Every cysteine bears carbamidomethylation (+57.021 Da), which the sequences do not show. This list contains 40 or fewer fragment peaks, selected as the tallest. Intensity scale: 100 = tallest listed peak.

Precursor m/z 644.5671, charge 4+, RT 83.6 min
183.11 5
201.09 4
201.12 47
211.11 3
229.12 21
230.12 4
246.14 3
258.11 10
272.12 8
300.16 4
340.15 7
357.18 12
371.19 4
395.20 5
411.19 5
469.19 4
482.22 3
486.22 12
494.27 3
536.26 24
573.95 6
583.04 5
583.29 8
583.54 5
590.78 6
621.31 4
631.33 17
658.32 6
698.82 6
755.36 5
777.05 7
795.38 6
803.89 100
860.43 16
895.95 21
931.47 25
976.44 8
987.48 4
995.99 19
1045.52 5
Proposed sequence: DLQEVEAALPITDRDYDHVYGR
Estimated confidence: very high
Modifications: none
Theoretical neutral mass: 2574.2350 Da
Precursor mass error: +1.6 ppm
Explained intensity: 88%
Neutral mass: 2574.239 Da
Order taken from the database: D1-L2, T12-D13, R14-D17, Y20-R22
Identified fragments: internal-EA 201.09; a2 201.12; b2-H2O 211.11; b2 229.12; internal-QE 258.11; internal-EAA 272.12; internal-VEA 300.16; b3-NH3 340.15; b3 357.18; internal-LQE 371.19; y3 395.20; b4-NH3 469.19; b4 486.22; y4 494.27; y13+++ 536.26; y14+++ 573.95; y9++ 590.78; y16+++ 621.31; y5 631.33; y11++ 698.82; y12++ 755.36; y13-NH3++ 795.38; y13++ 803.89; y14++ 860.43; y15++ 895.95; y16++ 931.47; y17-NH3++ 987.48; y17++ 995.99; y18++ 1045.52

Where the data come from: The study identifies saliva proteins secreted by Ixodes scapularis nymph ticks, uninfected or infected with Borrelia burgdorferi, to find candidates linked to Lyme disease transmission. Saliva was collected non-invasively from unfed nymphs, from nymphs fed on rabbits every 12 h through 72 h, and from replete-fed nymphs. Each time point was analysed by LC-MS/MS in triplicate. Sample details: organism: Ixodes scapularis; material: saliva. Protein cleavage by trypsin. Spectrometer: Q Exactive.